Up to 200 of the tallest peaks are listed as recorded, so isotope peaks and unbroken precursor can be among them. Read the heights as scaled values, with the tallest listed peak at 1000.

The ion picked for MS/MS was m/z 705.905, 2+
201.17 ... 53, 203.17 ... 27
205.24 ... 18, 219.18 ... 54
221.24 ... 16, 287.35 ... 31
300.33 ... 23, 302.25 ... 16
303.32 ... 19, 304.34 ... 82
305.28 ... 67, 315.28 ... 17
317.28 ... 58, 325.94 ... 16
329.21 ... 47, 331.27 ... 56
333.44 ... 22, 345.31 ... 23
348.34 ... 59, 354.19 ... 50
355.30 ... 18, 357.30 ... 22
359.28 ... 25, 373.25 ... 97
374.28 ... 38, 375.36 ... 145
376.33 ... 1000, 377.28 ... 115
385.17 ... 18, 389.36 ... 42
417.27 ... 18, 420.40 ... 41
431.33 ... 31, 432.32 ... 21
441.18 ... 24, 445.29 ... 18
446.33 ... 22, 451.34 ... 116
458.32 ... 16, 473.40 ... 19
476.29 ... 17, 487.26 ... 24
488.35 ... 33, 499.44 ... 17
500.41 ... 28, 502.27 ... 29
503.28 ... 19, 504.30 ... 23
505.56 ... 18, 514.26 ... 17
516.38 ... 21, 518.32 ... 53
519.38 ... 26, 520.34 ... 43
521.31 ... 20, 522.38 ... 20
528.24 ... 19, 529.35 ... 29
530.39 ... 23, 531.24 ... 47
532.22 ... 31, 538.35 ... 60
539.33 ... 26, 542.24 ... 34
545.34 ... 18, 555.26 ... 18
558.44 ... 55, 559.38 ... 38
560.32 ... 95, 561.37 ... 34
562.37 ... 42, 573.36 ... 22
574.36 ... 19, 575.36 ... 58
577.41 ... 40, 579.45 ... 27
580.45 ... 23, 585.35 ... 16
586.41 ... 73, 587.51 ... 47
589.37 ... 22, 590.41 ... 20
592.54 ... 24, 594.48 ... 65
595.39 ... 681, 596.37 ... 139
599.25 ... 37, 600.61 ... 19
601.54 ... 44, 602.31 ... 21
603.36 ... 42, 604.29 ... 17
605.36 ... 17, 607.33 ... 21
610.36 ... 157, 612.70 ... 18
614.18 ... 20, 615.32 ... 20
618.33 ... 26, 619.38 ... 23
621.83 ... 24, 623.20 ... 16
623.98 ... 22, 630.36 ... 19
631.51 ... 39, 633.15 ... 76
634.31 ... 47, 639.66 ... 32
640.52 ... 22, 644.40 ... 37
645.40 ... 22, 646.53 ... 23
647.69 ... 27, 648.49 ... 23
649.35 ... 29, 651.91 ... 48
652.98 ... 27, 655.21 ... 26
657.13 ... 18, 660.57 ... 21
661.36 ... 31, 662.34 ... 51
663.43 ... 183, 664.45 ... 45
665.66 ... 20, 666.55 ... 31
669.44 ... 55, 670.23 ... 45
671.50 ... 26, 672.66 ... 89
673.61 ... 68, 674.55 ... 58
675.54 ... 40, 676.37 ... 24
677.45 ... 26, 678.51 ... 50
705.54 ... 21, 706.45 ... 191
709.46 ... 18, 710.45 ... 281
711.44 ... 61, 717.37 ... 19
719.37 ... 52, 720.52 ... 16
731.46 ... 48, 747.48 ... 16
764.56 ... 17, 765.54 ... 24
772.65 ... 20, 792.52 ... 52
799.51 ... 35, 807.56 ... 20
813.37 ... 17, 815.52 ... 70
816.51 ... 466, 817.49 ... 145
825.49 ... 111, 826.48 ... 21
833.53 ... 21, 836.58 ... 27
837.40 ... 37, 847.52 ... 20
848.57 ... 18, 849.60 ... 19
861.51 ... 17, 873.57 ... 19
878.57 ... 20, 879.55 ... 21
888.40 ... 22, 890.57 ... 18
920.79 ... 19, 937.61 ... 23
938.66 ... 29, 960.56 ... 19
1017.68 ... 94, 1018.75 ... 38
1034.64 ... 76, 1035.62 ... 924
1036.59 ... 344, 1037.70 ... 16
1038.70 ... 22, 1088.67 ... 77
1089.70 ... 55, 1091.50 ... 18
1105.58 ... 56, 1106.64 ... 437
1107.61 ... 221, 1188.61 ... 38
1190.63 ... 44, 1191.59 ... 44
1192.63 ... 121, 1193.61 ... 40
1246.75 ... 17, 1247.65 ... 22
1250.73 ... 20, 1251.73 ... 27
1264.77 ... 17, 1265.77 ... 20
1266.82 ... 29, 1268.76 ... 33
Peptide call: [iTRAQ8plex]-APIDN[Deamidated]GSK[iTRAQ8plex]
Assignment confidence: 99%
Modifications: an iTRAQ 8-plex tag on the N-terminus, deamidation on N5 and an iTRAQ 8-plex tag on K8; Elemental formula: C47[13C]14H103N15[15N]2O20; Bond coverage: 7 of 7; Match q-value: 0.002
Marked peaks: 451.34: y1+; 538.35: y2+; 595.39: y3+; 710.45: y4+; 825.49: y5+; 938.66: y6+; 1035.62: y7+; 376.33: b1+; 586.41: b3+; 816.51: b5+; 520.34: y2-H2O+; 577.41: y3-H2O+; 1017.68: y7-H2O+; 799.51: b5-NH3+; 348.34: a1+; 558.44: a3+; 377.28: b1+ M+1; 521.31: y2-H2O+ M+1; 539.33: y2+ M+1; 596.37: y3+ M+1; 711.44: y4+ M+1; 817.49: b5+ M+1; 826.48: y5+ M+1; 1018.75: y7-H2O+ M+1; 1036.59: y7+ M+1

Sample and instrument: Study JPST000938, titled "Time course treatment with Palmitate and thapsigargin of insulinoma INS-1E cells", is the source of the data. Species of origin: Rattus rattus. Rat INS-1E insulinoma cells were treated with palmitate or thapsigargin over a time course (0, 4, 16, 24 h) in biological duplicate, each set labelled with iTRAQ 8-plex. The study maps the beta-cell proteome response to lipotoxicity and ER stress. Sample details: material: INS-1E insulinoma cells; strain: INS-1E. The protease used was trypsin. Precursors were fragmented using CID; instrument: LTQ Orbitrap Velos. Low-resolution MS/MS; allow 0.5 m/z on fragment masses.